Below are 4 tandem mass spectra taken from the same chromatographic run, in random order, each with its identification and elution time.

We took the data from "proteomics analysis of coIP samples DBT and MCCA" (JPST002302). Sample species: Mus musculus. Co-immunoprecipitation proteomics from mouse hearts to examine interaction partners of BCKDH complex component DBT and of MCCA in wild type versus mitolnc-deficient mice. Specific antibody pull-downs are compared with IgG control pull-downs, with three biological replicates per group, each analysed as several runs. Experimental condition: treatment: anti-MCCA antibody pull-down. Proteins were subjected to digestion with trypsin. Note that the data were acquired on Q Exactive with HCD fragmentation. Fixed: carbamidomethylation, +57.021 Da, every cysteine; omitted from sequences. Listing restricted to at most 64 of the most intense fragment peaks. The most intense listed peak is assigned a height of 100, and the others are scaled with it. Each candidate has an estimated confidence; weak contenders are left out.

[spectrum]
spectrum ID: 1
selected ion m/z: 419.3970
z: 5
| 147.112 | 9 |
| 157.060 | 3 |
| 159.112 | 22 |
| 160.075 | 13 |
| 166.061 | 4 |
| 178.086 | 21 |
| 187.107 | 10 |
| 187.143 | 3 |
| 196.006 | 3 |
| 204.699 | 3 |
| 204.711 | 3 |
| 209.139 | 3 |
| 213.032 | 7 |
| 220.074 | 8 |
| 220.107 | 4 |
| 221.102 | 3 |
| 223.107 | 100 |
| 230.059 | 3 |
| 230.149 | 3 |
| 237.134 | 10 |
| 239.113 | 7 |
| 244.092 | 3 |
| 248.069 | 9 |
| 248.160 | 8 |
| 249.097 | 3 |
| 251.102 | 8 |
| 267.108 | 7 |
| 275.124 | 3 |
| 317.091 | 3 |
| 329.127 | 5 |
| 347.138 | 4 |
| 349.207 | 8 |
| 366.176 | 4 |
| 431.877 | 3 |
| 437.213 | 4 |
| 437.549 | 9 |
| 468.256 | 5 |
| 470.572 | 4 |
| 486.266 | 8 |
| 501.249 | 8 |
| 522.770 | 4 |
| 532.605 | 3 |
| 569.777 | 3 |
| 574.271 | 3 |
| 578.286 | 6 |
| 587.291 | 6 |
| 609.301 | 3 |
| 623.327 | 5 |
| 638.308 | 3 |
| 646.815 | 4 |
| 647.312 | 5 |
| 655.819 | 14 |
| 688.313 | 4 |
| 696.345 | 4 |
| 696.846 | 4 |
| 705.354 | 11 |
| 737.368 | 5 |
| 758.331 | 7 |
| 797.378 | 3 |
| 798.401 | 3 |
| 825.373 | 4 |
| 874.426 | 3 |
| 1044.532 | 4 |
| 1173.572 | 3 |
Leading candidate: SYSCSVVHEGLHNHHTTK, 99%
Fragment assignments:
223.107 a2
159.112 int(SV-CO)
655.819 y11²⁺
705.354 y12²⁺
187.107 int(SV)
237.134 int(VH)
248.069 int(SC)
147.112 y1
437.549 y11³⁺
248.160 y2
251.102 b2
349.207 y3
486.266 y4
220.074 int(SC-CO)
239.113 int(HT)
267.108 int(HE)
587.291 y10²⁺
578.286 y10-H2O²⁺
468.256 y4-H2O
737.368 y6
329.127 int(CSV-H2O)
647.312 y11-NH3²⁺
623.327 y5
470.572 y12³⁺
437.213 int(HEGL)
646.815 y11-H2O²⁺
1044.532 y9
366.176 int(VHE)
696.846 y12-NH3²⁺
522.770 y9²⁺
347.138 int(CSV)
696.345 y12-H2O²⁺
275.124 int(HH)
532.605 y14³⁺
230.059 int(SC-H2O)
1173.572 y10
221.102 int(HT-H2O)
209.139 int(VH-CO)
230.149 y2-H2O
798.401 y14²⁺
874.426 y7
249.097 int(HE-H2O)
Eluted at 7.7 min

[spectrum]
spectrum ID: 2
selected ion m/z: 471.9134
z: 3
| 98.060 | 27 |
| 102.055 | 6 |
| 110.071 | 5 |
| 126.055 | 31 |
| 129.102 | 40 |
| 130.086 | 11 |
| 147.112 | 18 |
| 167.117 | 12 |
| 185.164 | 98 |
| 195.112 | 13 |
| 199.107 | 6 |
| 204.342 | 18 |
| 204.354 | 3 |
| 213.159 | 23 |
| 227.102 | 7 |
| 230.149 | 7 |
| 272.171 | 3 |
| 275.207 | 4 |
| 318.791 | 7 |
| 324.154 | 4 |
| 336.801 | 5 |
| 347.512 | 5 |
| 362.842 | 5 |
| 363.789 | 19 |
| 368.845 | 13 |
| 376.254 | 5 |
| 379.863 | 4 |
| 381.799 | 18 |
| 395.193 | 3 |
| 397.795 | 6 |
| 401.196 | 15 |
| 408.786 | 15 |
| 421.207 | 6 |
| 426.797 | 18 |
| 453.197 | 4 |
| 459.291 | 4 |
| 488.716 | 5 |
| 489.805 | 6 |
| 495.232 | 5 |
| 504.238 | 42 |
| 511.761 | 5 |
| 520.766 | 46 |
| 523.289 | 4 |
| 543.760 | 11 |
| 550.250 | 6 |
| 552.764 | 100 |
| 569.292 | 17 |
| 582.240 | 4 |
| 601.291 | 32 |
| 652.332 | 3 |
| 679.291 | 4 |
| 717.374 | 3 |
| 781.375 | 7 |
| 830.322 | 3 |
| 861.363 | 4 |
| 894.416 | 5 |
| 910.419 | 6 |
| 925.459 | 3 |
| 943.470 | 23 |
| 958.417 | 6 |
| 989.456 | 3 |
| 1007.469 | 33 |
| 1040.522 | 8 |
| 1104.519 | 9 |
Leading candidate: VLPPPEEEM[Oxidation]TKK, 99%
Fragment assignments:
552.764 y9²⁺
185.164 a2
520.766 y9-CH4SO²⁺
504.238 y8²⁺
129.102 y1-H2O
1007.469 y8
601.291 y10²⁺
943.470 y8-CH4SO
213.159 b2
147.112 y1
569.292 y10-CH4SO²⁺
401.196 y10³⁺
195.112 int(PP)
368.845 y9³⁺
167.117 int(PP-CO)
130.086 y1-NH3
543.760 y9-H2O²⁺
1104.519 y9
1040.522 y9-CH4SO
227.102 int(PE)
781.375 y6
230.149 int(TK)
102.055 immonium E
550.250 int(PPPEE)
199.107 int(PE-CO)
421.207 int(PPPE)
910.419 y7
495.232 y8-H2O²⁺
376.254 y3
679.291 int(PPPEEE)
275.207 y2
523.289 y4
453.197 int(PPEE)
582.240 int(PPEEE)
459.291 y4-CH4SO
324.154 int(PPE)
652.332 y5
989.456 y8-H2O
717.374 y6-CH4SO
Eluted at 8.4 min

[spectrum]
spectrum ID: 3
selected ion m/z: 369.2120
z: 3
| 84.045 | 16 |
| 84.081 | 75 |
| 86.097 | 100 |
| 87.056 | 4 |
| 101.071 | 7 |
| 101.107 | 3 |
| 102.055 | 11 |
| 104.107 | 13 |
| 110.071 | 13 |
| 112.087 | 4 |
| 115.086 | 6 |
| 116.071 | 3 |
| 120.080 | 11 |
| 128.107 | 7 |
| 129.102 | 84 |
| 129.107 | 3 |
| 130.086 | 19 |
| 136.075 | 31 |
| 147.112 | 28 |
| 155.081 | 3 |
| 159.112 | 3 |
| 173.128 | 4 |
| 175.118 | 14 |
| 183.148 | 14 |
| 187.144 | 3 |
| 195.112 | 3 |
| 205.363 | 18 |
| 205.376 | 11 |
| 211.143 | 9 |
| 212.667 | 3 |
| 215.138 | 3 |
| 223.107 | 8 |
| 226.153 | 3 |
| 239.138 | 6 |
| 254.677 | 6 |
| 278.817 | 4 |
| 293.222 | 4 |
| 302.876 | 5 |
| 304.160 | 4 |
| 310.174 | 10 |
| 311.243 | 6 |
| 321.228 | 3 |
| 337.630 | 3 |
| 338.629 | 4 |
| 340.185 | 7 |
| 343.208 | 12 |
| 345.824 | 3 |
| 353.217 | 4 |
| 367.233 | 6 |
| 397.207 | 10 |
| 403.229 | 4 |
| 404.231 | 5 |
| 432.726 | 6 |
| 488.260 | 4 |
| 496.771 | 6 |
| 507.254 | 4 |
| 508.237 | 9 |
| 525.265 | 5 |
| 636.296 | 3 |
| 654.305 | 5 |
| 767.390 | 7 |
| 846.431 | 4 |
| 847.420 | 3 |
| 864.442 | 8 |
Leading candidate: IKPLEQSYK, 99%
Fragment assignments:
86.097 immonium L/I
129.102 y1-H2O
84.081 immonium K-NH3
136.075 immonium Y
147.112 y1
130.086 y1-NH3
84.045 immonium E-H2O
102.055 immonium E
310.174 y2
397.207 y3
508.237 y4-NH3
864.442 y7
101.071 immonium Q
767.390 y6
340.185 int(PLE)
496.771 y8²⁺
432.726 y7²⁺
311.243 a3
525.265 y4
654.305 y5
507.254 y4-H2O
488.260 y8-NH3²⁺
846.431 y7-H2O
847.420 y7-NH3
636.296 y5-H2O
101.107 immonium K
321.228 b3-H2O
Eluted at 10.2 min

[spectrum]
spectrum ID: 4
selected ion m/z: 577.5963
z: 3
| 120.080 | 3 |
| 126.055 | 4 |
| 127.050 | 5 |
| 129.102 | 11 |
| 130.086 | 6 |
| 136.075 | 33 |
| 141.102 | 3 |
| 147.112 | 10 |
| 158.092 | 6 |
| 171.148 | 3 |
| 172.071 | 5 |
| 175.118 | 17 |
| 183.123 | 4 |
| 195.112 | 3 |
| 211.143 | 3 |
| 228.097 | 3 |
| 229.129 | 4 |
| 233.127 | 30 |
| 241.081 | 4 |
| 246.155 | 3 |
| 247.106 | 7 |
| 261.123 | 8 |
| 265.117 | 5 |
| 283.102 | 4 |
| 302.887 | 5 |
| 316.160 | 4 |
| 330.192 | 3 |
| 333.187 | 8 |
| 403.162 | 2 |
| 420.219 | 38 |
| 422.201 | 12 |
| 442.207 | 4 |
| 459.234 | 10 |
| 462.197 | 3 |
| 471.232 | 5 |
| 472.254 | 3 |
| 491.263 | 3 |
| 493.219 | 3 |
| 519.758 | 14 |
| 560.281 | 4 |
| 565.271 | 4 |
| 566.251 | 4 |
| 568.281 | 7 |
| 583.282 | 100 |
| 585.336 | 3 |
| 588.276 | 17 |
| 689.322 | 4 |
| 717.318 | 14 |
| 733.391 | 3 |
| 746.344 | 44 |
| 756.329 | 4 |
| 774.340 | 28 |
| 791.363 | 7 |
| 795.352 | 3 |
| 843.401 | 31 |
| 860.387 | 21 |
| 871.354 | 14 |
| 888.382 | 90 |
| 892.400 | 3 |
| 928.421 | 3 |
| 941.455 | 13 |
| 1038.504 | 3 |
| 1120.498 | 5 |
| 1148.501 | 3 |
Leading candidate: [Delta:H(2)C(2)]-RFEEEGNPYYSSAR, 85%; another sequence or form, 15%
Fragment assignments:
583.282 y5
888.382 b7
746.344 y6
420.219 y4
136.075 immonium Y
843.401 y7
233.127 int(PY-CO)
774.340 b6
860.387 a7
175.118 y1
588.276 b4
717.318 b5
871.354 b7-NH3
422.201 y7²⁺
459.234 b3
261.123 int(PY)
333.187 y3
158.092 y1-NH3
1120.498 a9
172.071 int(GN)
689.322 a5
565.271 y5-H2O
756.329 b6-H2O
183.123 b1
566.251 y5-NH3
229.129 y2-NH3
560.281 a4
316.160 y3-NH3
442.207 b3-NH3
1148.501 b9
493.219 b8²⁺
120.080 immonium F
246.155 y2
330.192 b2
Eluted at 17.8 min